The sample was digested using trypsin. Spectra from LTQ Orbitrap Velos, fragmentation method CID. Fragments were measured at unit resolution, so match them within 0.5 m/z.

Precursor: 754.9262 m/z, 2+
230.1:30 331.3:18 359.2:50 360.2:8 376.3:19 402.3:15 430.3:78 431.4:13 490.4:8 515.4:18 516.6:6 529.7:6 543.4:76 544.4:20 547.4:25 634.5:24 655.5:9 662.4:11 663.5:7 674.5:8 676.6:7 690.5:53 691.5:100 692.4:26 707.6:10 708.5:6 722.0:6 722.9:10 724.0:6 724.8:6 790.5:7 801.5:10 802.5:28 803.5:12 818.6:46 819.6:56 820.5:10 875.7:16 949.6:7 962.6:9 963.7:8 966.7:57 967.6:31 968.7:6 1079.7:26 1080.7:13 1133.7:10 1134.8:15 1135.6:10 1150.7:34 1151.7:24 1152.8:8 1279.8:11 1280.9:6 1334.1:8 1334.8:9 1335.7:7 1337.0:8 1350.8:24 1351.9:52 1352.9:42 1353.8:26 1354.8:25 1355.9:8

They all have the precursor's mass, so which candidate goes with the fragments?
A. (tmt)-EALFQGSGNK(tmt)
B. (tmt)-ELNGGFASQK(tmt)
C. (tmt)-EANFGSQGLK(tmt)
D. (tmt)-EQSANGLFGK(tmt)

A; (tmt)-EALFQGSGNK(tmt).

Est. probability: 0.99
Peak assignments: y(1) at 376.3; y(2) at 490.4; y(3) at 547.4; y(4) at 634.5; y(5) at 691.5; y(6) at 819.6; y(7) at 966.7; y(8) at 1079.7; y(9) at 1150.7; b(1) at 359.2; b(2) at 430.3; b(3) at 543.4; b(4) at 690.5; b(5) at 818.6; b(6) at 875.7; b(7) at 962.6; b(9) at 1133.7; y(5)-NH3 at 674.5; y(6)-NH3 at 802.5; y(7)-NH3 at 949.6; a(1) at 331.3; a(2) at 402.3; a(3) at 515.4; a(4) at 662.4; a(5) at 790.5; b(5)-NH3 or y(6)-H2O at 801.5; b(1) M+1 at 360.2; b(2) M+1 at 431.4; b(3) M+1 at 544.4; y(5) M+1 at 692.4; y(6)-NH3 M+1 at 803.5; y(6) M+1 at 820.5; y(7) M+1 at 967.6; y(8) M+1 at 1080.7; y(9) M+1 at 1151.7